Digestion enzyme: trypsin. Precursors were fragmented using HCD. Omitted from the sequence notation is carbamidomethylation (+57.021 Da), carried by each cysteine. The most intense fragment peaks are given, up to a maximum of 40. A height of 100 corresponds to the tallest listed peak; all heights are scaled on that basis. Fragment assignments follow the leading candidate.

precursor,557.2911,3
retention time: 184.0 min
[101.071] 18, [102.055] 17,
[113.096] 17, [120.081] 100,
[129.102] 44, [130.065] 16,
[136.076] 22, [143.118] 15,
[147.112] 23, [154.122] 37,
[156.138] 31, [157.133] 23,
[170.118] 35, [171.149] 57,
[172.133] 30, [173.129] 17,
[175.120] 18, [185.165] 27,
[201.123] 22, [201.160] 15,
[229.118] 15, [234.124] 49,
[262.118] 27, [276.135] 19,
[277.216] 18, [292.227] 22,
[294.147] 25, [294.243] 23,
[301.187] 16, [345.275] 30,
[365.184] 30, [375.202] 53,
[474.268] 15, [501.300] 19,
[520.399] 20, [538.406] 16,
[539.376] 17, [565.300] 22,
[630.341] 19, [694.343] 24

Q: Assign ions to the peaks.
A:
mz,ion
101.071,imm(Q)
102.055,imm(E)
120.081,imm(F)
129.102,y1-H2O
147.112,y1
234.124,a2
262.118,b2
276.135,y2-H2O
294.147,y2
301.187,y3-CH4SO
365.184,y3
375.202,b3
474.268,b4
501.300,y5-CH4SO
565.300,y5
630.341,y6-CH4SO
694.343,y6

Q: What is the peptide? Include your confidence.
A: {"NFLVFQGAVESIAM[Oxidation]K": "99%"}

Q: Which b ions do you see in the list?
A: b2, b3 and b4.

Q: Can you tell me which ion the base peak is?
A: Ion: imm(F). m/z: 120.081. Corresponds to the immonium ion of phenylalanine.

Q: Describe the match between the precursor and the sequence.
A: The deviation from the calculated m/z of 557.2921 is -1.8 ppm.